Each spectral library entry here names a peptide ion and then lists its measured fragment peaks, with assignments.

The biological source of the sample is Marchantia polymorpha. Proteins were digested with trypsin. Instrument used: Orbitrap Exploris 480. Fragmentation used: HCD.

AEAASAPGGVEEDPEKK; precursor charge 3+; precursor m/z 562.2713
592.792; 100 = y11 2+ / 201.087; 74 = b2 / 173.092; 73 = a2 /
1184.577; 50 = y11 / 501.302; 44 = y4 / 684.282; 27 /
272.123; 26 = b3 / 212.103; 26 = int. PGG / 129.102; 22 = y1-H2O /
1087.525; 22 = y10 / 155.081; 21 = int. PG / 874.414; 19 = y7 /
275.207; 13 = y2 / 662.361; 13 / 230.113; 13 = int. AAS /
283.140; 12 = int. APGG / 628.311; 11 = y12 2+ / 143.081; 11 = int. AA /
147.113; 10 = y1 / 1030.504; 9 = y9 / 311.170; 9 = int. PGGV /
283.176; 8 / 910.375; 7 / 745.371; 7 = y6 /
355.197; 7 = int. PEK / 131.081; 7 = int. AS-CO / 616.329; 6 = y5 /
1038.472; 6 / 583.787; 5 = y11-H2O 2+ / 159.076; 5 = int. AS /
440.213; 5 = int. PGGVE / 227.103; 5 = int. PE / 130.086; 5 = y1-NH3 /
255.145; 5 / 341.145; 5 / 544.268; 4 = y10 2+ /
323.134; 4 / 254.112; 4 = b3-H2O / 973.484; 4 = y8 /
412.182; 4 = b5-H2O / 734.357; 4 = y15-NH3 2+ / 244.092; 4 /
1166.562; 3 = y11-H2O / 141.065; 3 = int. AS-H2O / 671.825; 3 = y13 2+ /
569.258; 3 = int. PGGVEE / 169.097; 3 = int. AP / 141.102; 3 = int. AP-CO /
343.160; 3 = b4 / 515.755; 3 = y9 2+ / 743.364; 3 = y15 2+ M+1 /
127.086; 3 = int. PG-CO / 856.405; 3 = y7-H2O / 742.864; 3 = y15 2+ /
240.134; 3 / 755.317; 3 / 301.150; 3 = int. AASA /
707.344; 2 = y14 2+ / 238.118; 2 / 483.291; 2 = y4-H2O /
881.388; 2 / 226.118; 2 = int. APG / 131.621; 2 /
173.055; 2
Certainty: confident

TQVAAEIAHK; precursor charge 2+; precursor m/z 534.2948
230.113; 100 = b2 / 136.075; 67 / 838.476; 56 = y8 /
739.408; 49 = y7 / 284.171; 25 = y2 / 195.076; 22 /
181.097; 22 / 668.371; 20 = y6 / 355.208; 15 = y3 /
661.321; 15 / 775.363; 15 / 329.181; 12 = b3 /
266.161; 11 = y2-H2O / 292.129; 10 / 734.349; 9 /
468.291; 9 = y4 / 660.316; 9 / 212.103; 9 = b2-H2O /
597.334; 8 = y5 / 202.118; 7 = a2 / 147.112; 7 = y1 /
209.103; 7 = int. AH / 593.304; 7 / 129.102; 7 = y1-H2O /
186.087; 7 / 692.371; 6 / 774.362; 6 /
886.397; 6 / 949.508; 6 = y9-NH3 / 275.102; 6 /
733.345; 5 / 333.176; 5 / 820.466; 5 = y8-H2O /
721.397; 5 = y7-H2O / 474.765; 5 = y9-H2O 2+ / 130.086; 4 = y1-NH3 /
664.377; 4 / 272.123; 4 = int. AAE / 156.076; 4 /
385.207; 4 = int. AAEI / 710.383; 3 / 371.192; 3 = int. VAAE /
147.044; 3 / 618.320; 3 / 124.039; 3 /
303.213; 3 / 456.244; 3 / 319.172; 3 /
462.218; 3 / 565.310; 3 / 555.313; 3 /
171.112; 3 = int. VA / 758.339; 3 / 262.139; 3 /
484.275; 3 / 213.087; 3 = b2-NH3 / 611.313; 3 /
514.212; 3 / 311.171; 2 = b3-H2O / 129.066; 2 /
522.266; 2 / 757.346; 2 / 337.197; 2 = y3-H2O /
200.139; 2
Certainty: confident

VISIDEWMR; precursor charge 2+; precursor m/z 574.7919
936.423; 100 = y7 / 185.165; 84 = a2 / 621.280; 23 = y4 /
736.306; 22 = y5 / 213.159; 20 = b2 / 159.091; 16 = Imm-W /
120.081; 13 / 175.119; 12 = y1 / 849.390; 12 = y6 /
173.128; 12 = int. IS-CO / 492.238; 9 = y3 / 201.123; 7 = int. IS /
1049.507; 7 = y8 / 282.181; 7 = b3-H2O / 300.192; 4 = b3 /
445.191; 4 = int. SIDE / 129.102; 4 / 147.113; 3 /
475.211; 3 = y3-NH3 / 216.097; 3 / 130.065; 3 /
136.076; 3 / 603.276; 3 / 306.159; 3 = y2 /
918.412; 3 = y7-H2O / 171.149; 3 / 289.133; 3 = y2-NH3 /
919.400; 2 = y7-NH3 / 770.381; 2 / 431.155; 2 = int. DEW /
245.077; 2 = int. DE / 130.086; 2 / 586.330; 2 /
733.405; 2 / 158.092; 2 = y1-NH3 / 316.149; 2 = int. SID /
783.878; 2 / 143.118; 2 / 258.160; 2 /
219.149; 2 / 202.082; 2 / 199.180; 2 /
146.060; 2 / 343.233; 2 / 229.118; 2 = int. ID /
631.270; 2 / 215.138; 2 / 187.144; 2 /
768.864; 2 / 819.907; 2 / 718.825; 2 /
197.128; 2 / 183.113; 2 = int. IS-H2O / 770.874; 2 /
720.843; 2 / 718.319; 2 / 227.175; 1 /
132.081; 1 / 768.355; 1 / 669.291; 1 /
174.055; 1 / 904.311; 1 / 170.060; 1 /
262.152; 1
Certainty: confident

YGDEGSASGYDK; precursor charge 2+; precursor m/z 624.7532
136.075; 100 = Imm-Y / 784.346; 28 = y8 / 1085.437; 26 = y11 /
336.119; 16 = b3 / 777.362; 15 / 569.255; 12 = y5 /
221.092; 12 = b2 / 640.292; 11 = y6 / 913.389; 10 = y9 /
690.330; 10 / 193.097; 10 = a2 / 482.223; 9 = y4 /
1028.415; 9 = y10 / 147.113; 8 = y1 / 727.323; 8 = y7 /
262.139; 8 = y2 / 129.102; 7 = y1-H2O / 895.379; 6 = y9-H2O /
970.406; 5 / 890.450; 5 / 359.119; 5 = int. GDEG /
1067.425; 5 = y11-H2O / 245.076; 5 = int. DE / 288.082; 5 /
830.343; 4 / 217.082; 4 = int. DE-CO / 425.204; 4 = y3 /
129.066; 4 / 201.123; 4 / 148.060; 4 /
173.128; 3 / 130.086; 3 = y1-NH3 / 173.055; 3 = int. GD /
288.203; 3 / 147.077; 3 / 423.150; 3 = int. SGYD /
302.098; 3 = int. GDE / 492.230; 3 / 231.061; 3 /
148.076; 3 / 130.050; 3 / 444.208; 3 /
175.119; 3 / 759.359; 3 / 415.182; 2 /
760.373; 2 / 560.285; 2 / 203.066; 2 /
437.166; 2 / 244.129; 2 = y2-H2O / 264.134; 2 /
906.398; 2 / 988.413; 2 / 156.077; 2 /
1010.408; 2 = y10-H2O / 766.335; 2 = y8-H2O / 1035.433; 2 /
198.087; 2 / 187.071; 2 = int. EG / 185.165; 2 /
638.239; 2 / 145.060; 2 = int. GS / 147.044; 2 /
276.155; 2
Certainty: confident